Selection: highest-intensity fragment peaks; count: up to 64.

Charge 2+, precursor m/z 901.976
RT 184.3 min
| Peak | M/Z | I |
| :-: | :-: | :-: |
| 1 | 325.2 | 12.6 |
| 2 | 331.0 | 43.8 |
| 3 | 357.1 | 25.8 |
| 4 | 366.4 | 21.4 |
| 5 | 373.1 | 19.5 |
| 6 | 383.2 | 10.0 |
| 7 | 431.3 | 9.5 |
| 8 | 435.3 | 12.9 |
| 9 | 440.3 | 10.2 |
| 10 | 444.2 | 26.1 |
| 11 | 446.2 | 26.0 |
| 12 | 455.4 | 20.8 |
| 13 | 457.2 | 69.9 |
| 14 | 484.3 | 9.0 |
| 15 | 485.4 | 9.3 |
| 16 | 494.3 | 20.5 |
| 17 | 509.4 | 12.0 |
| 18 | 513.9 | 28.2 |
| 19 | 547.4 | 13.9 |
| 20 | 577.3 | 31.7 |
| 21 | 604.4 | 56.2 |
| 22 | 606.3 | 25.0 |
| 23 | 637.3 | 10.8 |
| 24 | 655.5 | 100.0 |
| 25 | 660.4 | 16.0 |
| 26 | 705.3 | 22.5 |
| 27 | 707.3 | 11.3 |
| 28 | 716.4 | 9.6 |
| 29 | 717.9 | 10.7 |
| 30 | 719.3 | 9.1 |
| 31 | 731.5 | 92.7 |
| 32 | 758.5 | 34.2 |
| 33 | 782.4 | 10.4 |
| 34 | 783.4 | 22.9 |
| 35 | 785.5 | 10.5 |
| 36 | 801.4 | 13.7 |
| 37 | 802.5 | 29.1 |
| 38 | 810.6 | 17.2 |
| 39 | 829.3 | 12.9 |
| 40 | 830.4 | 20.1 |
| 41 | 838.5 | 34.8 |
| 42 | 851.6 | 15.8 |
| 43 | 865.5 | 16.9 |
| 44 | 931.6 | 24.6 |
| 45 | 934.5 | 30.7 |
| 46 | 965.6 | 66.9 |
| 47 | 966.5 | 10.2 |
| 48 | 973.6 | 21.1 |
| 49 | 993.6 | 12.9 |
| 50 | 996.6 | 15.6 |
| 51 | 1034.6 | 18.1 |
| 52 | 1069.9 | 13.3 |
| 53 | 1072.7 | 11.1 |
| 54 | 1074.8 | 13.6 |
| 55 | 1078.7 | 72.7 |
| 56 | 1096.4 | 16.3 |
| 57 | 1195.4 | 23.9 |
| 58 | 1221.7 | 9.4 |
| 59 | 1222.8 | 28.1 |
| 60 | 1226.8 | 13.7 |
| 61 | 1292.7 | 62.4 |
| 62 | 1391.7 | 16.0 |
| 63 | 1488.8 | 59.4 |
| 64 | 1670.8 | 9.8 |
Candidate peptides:
#1 WGAPVAE[+14.0157]LYAALTDPSK	fairly high, 90%
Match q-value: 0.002; Precursor neutral mass: 1801.937 Da
Labelled peaks:
y3	331.0
y4	446.2
y5	547.4
y6	660.4
b7-18	707.3
y7	731.5
y8	802.5
b8	838.5
y9	965.6
y9 M+1	966.5
a9	973.6
b10	1072.7
y10	1078.7
y11	1221.7
y12	1292.7
y13	1391.7
y14	1488.8

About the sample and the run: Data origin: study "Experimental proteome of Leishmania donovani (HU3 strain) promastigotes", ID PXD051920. Species sampled: Leishmania donovani. Sample conditions: strain: HU3; material: promastigote cells; time: mid-logarithmic growth phase; medium: RPMI with 10% fetal bovine serum and hemin. Digestion protease: trypsin. Acquisition was done on LTQ Orbitrap Velos. Fragment m/z values are accurate only to about 0.5.